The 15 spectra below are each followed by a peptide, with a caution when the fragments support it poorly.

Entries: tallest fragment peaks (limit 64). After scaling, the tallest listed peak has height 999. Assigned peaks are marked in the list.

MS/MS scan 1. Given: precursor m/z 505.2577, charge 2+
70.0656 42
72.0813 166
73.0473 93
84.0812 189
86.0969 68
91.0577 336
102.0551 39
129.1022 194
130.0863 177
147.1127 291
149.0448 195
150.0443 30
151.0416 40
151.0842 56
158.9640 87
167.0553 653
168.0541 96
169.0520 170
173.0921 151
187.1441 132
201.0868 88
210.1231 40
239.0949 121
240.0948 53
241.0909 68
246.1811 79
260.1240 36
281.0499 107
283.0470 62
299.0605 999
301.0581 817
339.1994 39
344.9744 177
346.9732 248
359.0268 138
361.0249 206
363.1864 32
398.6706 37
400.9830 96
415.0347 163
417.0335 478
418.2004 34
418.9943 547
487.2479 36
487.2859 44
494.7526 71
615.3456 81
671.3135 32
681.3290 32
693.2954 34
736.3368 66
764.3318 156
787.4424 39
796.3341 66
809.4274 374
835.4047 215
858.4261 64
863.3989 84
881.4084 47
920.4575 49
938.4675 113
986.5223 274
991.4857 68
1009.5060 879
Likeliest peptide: not identified
Observed mass: 1008.501 Da

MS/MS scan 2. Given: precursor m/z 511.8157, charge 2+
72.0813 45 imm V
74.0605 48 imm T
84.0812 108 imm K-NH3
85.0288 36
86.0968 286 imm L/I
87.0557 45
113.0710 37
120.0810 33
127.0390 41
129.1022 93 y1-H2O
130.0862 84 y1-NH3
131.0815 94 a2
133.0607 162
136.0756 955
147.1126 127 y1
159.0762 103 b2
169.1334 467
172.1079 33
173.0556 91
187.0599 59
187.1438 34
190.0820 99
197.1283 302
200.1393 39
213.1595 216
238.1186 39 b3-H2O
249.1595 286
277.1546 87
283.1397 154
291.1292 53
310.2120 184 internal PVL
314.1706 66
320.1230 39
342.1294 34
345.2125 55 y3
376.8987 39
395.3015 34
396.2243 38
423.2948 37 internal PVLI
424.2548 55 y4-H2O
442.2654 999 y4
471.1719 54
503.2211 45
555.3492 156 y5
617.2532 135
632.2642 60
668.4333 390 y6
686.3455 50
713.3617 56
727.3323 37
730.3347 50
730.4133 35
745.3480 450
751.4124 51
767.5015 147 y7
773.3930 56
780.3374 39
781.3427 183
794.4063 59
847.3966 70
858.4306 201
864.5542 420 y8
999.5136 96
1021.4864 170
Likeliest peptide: GTPVLIPPTK
Reliability: confident, 99%
Modified residues: none; Molecular formula: C48H83N11O13; Calculated mass: 1021.6172 Da; Explained intensity: 39%; Species: Nitrososphaera viennensis; Observed mass: 1021.617 Da; Cleavage: one end was not made by the enzyme

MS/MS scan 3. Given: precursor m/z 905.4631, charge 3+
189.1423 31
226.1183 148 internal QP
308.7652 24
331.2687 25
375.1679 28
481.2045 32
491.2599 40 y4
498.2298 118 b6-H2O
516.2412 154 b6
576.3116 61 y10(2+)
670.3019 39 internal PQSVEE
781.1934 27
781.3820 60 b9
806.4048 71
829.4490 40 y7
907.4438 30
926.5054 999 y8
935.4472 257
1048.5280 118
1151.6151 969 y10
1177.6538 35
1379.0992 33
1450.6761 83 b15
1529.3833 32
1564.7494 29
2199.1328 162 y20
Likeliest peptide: ATGTGQPPAPQSVEEIPQPPLQQSTR
Reliability: fairly confident, 90%
Modified residues: none; Molecular formula: C116H188N34O41; Calculated mass: 2713.3671 Da; Explained intensity: 79%; Species: Nitrososphaera viennensis; Observed mass: 2713.367 Da; Cleavage: one end was not made by the enzyme

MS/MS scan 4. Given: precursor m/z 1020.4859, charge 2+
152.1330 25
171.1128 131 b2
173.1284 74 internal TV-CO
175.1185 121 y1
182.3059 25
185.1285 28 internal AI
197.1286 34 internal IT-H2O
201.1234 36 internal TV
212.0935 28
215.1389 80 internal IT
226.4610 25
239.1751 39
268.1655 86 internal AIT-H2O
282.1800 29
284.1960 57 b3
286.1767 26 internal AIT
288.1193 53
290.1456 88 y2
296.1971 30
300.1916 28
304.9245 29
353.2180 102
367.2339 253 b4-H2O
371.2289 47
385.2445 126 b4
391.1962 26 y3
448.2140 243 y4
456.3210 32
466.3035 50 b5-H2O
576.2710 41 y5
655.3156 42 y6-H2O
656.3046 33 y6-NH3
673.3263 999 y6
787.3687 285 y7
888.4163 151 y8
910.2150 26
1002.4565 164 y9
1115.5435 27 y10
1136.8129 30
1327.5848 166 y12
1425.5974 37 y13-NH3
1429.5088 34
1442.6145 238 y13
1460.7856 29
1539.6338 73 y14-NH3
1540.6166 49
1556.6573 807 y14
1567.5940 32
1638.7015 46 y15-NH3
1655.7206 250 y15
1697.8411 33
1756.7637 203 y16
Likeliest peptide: VAITVNDN[-17.0265]DLNTNPQGTDR
Reliability: leaning, 75%
Observed mass: 2038.957 Da

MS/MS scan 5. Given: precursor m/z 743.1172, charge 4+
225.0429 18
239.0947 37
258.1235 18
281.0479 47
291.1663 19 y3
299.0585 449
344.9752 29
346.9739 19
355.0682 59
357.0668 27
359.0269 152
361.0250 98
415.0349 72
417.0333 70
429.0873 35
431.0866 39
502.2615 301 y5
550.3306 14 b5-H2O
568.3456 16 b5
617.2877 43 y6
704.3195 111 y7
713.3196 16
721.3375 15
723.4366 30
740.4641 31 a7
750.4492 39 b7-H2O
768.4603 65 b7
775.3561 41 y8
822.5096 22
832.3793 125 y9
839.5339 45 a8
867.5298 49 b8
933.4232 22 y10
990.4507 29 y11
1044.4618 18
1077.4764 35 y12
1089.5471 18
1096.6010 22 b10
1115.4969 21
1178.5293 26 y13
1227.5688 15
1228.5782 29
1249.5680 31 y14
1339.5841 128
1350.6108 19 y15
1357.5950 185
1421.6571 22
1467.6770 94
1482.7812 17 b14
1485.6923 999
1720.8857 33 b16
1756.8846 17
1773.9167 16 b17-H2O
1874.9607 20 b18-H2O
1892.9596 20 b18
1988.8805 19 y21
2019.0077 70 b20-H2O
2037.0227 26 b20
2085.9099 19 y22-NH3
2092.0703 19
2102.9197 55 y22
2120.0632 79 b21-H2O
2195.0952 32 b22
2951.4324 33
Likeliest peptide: [+26.0157]-KGDKLTVVNDDSAIHTATSGTGASDPNSGK
Reliability: fairly confident, 85%
Modified residues: an acetaldehyde adduct on the N-terminus; Calculated mass: 2968.4374 Da; Explained intensity: 34%; Species: Nitrososphaera viennensis; Observed mass: 2968.440 Da

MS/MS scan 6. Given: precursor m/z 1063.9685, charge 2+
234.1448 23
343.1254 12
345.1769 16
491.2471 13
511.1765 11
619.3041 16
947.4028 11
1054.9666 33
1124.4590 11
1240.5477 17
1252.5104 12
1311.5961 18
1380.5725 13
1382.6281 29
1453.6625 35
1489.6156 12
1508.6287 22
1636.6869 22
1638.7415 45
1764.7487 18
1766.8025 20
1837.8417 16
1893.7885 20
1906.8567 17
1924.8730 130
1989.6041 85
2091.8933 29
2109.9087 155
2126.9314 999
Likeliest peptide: unidentified
Observed mass: 2125.922 Da

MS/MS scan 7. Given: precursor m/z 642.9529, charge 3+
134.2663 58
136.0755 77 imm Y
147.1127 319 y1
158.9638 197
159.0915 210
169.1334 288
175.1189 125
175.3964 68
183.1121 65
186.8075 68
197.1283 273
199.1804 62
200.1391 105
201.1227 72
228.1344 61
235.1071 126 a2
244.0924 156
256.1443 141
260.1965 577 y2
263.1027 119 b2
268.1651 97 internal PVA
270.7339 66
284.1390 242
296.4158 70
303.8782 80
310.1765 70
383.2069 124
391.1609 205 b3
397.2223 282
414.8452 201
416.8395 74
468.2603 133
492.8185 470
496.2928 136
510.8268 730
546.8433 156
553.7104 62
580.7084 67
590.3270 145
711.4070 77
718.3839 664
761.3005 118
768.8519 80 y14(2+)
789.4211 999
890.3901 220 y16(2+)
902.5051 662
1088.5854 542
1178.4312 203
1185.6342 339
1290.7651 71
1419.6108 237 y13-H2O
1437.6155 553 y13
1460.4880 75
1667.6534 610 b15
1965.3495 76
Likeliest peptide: FDQVPVAADGSYTYDLK + a calcium ion in place of two protons (+37.947 Da) (site open)
Reliability: tentative, 40%
Observed mass: 1925.837 Da

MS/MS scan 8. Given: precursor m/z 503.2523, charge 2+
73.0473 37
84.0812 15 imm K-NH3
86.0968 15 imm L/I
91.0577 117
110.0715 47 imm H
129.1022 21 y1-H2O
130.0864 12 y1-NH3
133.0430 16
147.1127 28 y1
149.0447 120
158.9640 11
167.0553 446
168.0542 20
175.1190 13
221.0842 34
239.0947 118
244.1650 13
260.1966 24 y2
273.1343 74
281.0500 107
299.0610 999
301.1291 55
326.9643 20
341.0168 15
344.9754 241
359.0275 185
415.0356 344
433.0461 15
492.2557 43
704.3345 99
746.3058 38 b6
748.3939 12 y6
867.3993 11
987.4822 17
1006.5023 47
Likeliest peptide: EQHTLDIK plus a sodium ion in place of a proton (+21.982 Da), site not determined
Reliability: tentative, 40%
Observed mass: 1004.490 Da

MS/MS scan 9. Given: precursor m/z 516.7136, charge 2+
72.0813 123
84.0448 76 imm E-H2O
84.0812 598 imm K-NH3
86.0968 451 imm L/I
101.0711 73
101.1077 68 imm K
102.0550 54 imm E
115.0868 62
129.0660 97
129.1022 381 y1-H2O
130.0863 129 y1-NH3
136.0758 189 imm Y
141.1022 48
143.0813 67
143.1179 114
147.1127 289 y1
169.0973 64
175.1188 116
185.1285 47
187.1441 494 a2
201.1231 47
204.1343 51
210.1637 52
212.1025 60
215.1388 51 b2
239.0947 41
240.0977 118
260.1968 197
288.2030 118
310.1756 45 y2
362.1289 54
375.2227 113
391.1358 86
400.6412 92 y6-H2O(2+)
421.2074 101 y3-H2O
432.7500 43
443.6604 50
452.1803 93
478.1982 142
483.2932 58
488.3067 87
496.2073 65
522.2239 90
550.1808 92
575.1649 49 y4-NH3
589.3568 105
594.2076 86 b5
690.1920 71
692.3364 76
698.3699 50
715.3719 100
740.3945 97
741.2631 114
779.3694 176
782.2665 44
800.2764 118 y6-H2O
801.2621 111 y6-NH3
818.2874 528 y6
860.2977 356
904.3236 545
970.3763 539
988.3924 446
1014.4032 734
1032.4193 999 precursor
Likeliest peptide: TIPEDEYK with a calcium ion in place of two protons (+37.947 Da) (unlocalised)
Reliability: fairly confident, 90%
Species: Nitrososphaera viennensis; Observed mass: 1031.413 Da

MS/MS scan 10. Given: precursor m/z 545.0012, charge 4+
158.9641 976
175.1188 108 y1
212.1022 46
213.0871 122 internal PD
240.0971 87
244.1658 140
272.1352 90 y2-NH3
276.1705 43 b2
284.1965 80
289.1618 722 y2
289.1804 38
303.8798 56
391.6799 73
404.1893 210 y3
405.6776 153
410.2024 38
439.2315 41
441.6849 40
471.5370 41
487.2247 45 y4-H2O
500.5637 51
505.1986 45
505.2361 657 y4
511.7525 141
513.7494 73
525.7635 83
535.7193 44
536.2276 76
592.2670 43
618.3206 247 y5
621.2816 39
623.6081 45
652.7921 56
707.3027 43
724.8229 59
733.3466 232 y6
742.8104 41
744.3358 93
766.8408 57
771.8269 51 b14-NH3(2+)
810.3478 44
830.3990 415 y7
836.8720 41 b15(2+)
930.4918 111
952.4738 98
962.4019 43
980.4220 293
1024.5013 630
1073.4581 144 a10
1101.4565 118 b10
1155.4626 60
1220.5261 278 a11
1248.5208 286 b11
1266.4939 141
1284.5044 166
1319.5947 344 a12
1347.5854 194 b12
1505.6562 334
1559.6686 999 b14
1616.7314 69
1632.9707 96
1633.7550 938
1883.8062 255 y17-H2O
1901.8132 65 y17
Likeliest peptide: FKETGDNTGIFVPDITDNR and a calcium ion in place of two protons (+37.947 Da), position not fixed by the fragments
Reliability: fairly confident, 90%
Species: Nitrososphaera viennensis; Observed mass: 2175.976 Da

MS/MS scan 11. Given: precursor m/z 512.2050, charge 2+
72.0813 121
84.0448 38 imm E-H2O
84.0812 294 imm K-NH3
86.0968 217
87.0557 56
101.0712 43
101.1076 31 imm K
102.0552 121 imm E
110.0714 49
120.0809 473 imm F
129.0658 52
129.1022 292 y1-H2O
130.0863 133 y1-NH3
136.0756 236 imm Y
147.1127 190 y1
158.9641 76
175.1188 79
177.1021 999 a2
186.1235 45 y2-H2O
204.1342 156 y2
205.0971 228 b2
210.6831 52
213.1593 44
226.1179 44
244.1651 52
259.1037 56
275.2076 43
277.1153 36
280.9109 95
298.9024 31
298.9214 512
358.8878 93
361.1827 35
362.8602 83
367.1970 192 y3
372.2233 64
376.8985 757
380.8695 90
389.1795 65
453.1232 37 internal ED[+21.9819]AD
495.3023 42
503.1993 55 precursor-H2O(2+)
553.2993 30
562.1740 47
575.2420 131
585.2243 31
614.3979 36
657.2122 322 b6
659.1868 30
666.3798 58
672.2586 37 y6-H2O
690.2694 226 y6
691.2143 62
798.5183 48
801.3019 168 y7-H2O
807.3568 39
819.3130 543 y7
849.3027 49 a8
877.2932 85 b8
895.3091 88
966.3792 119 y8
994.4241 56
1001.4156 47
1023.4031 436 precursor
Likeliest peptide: GFEDADYGK with a sodium ion in place of a proton (+21.982 Da) (unlocalised)
Reliability: fairly confident, 90%
Species: Nitrososphaera viennensis; Observed mass: 1022.395 Da

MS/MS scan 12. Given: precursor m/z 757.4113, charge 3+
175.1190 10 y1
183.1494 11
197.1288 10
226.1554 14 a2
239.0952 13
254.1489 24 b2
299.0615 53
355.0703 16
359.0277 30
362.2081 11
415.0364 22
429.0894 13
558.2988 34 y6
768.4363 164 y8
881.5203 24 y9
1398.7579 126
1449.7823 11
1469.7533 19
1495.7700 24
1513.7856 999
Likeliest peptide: [+26.0157]-QVVDPSKDFTFVLPIGASAPR
Reliability: tentative, 40%
Observed mass: 2269.212 Da

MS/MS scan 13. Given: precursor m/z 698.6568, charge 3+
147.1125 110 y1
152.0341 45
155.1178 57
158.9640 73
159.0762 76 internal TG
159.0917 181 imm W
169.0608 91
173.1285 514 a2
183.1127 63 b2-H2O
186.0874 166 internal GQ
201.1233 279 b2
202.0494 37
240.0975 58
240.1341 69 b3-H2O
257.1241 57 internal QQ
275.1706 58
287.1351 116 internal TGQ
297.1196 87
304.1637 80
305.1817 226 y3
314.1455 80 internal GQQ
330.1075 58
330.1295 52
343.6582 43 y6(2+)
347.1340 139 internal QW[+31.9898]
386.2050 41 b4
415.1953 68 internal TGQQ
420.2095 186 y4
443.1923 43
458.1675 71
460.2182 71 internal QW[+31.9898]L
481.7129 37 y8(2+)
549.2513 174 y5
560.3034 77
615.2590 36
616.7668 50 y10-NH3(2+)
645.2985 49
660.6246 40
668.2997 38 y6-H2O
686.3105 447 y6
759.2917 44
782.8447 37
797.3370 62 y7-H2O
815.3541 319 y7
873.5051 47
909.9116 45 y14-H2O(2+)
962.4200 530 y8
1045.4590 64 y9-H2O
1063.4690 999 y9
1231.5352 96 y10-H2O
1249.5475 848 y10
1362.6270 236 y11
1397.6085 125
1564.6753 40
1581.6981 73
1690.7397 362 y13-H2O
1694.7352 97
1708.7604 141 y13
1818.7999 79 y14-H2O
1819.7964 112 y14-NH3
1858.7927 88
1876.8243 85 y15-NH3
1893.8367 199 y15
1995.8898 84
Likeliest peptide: VTGQQW[+31.9898]LWTFEHEDGTK
Reliability: fairly confident, 90%
Modified residues: dioxidation on W6; Molecular formula: C94H132N24O31; Calculated mass: 2092.9490 Da; Explained intensity: 82%; Species: Nitrososphaera viennensis; Observed mass: 2092.949 Da

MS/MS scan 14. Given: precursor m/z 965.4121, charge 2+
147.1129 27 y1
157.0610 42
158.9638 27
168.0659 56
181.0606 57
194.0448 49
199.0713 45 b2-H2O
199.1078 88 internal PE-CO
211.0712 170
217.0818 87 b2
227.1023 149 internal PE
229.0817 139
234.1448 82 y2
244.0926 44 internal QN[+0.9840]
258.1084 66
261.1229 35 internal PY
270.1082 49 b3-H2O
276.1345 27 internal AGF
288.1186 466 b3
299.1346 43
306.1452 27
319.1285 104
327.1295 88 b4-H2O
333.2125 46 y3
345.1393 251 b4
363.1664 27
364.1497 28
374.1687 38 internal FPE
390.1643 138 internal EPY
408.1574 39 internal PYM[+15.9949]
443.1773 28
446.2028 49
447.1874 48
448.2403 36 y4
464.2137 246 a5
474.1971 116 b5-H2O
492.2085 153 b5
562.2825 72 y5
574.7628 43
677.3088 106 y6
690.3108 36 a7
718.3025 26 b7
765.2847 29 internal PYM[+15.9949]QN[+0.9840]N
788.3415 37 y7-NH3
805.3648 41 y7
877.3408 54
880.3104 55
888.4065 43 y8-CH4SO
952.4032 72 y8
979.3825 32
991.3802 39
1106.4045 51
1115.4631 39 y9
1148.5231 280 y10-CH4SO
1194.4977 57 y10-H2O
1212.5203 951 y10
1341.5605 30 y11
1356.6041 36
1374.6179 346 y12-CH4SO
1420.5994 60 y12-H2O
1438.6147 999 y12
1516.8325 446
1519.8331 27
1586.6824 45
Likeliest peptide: TDAGFPEPYM[+15.9949]QN[+0.9840]NDVSK
Reliability: fairly confident, 95%
Modified residues: oxidation on M10 and deamidation on N12; Molecular formula: C82H120N20O32S; Calculated mass: 1928.8098 Da; Explained intensity: 75%; Species: Nitrososphaera viennensis; Observed mass: 1928.810 Da

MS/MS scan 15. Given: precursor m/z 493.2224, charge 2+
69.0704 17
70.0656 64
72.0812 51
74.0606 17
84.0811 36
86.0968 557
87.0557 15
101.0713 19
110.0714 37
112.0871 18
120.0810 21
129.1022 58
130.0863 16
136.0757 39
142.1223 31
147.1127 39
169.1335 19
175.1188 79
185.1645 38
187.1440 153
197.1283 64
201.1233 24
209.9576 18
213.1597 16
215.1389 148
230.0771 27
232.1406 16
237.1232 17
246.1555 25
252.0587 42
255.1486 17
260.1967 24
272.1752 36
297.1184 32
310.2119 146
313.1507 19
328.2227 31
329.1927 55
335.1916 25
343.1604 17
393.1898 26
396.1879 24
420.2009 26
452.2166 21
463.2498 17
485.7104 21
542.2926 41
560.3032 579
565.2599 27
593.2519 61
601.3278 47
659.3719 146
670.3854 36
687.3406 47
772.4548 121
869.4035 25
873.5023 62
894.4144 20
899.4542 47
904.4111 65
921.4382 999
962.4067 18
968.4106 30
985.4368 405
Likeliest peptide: unidentified
Observed mass: 984.430 Da

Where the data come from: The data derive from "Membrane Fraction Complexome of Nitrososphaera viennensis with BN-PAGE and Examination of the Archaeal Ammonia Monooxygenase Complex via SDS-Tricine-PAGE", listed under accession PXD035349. The sample derives from Nitrososphaera viennensis EN76. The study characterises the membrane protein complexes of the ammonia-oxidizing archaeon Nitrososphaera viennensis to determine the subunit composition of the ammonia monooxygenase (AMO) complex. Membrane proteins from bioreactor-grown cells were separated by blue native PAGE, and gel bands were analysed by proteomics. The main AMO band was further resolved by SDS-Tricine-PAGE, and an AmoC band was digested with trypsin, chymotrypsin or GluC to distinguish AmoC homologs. Digestion enzyme: trypsin. Recorded on Q Exactive HF. The software merged each recognised isotope cluster into one peak at charge 1.